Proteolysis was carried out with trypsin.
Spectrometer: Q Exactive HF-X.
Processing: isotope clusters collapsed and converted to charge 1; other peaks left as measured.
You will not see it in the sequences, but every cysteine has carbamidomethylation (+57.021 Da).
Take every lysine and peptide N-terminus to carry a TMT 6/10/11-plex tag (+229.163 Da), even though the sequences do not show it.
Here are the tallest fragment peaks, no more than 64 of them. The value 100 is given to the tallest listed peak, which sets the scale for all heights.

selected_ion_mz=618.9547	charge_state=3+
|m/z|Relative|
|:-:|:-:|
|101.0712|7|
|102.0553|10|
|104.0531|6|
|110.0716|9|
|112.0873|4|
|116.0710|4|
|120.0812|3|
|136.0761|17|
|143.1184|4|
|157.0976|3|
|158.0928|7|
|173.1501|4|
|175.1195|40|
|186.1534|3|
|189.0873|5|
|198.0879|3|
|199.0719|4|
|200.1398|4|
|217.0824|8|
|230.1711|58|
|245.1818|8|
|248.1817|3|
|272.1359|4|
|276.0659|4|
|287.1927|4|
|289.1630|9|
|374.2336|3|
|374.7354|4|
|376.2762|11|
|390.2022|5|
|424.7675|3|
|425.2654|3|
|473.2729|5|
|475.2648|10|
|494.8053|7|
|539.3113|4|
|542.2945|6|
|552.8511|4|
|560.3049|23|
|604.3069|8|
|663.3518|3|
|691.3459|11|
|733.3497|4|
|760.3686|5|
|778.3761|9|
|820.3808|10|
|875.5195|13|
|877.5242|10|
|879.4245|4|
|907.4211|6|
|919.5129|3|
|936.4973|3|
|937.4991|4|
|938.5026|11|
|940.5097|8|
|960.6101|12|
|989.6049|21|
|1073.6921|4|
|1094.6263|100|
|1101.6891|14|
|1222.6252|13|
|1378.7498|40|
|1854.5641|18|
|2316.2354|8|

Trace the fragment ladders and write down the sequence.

Charge 3+ and m/z 618.9547 put the neutral mass of the precursor at 1853.842 Da.

In the y series, reading runs from the C-terminus and begins at water plus a proton (19.018):
y1 175.1195: +156.1017 = R
y? 289.1630: +114.0435 = a mass that would fit N, or G + G
y? 475.2648: +186.1018 = possibly S + V (order not shown)
y? 604.3069: +129.0421 = E
y? 733.3497: +129.0428 = E
y? 820.3808: +87.0311 = S
Remainder from the last y ion to MH+: 1034.47 = a gap, left open

b ladder (N-terminus first), start = proton (1.007):
b1 287.1927: +286.1854 = G with the terminal +229.16
b2 473.2729: +186.0802 = W
b3 560.3049: +87.0320 = S
b4 691.3459: +131.0410 = M
b5 778.3761: +87.0302 = S
b6 907.4211: +129.0450 = E

Across the two ladders, b 907.4211 to the complement of y 820.3808: 128.05 = Q

Reading, N- to C-terminus: GWSMSEQSEE{186.1018}{114.0435}R (unresolved stretches are given as masses).

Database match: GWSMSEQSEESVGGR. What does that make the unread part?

186.1018 = SV (calculated 186.100)
114.0435 = GG (calculated 114.043)
The whole peptide comes to 1853.842 Da, against 1853.842 measured.

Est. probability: 99%
Ion assignments: 101.07 is Imm-Q, 102.06 is Imm-E, 104.05 is Imm-M, 112.09 is Imm-R-NH3, 158.09 is y1-NH3, 175.12 is y1, 230.17 is tag ion, 272.14 is y3-NH3, 287.19 is b1, 289.16 is y3, 473.27 is b2, 475.26 is y5, 542.29 is b3-H2O, 560.30 is b3, 604.31 is y6, 663.35 is a4, 691.35 is b4, 733.35 is y7, 760.37 is b5-H2O, 778.38 is b5, 820.38 is y8, 879.42 is a6, 907.42 is b6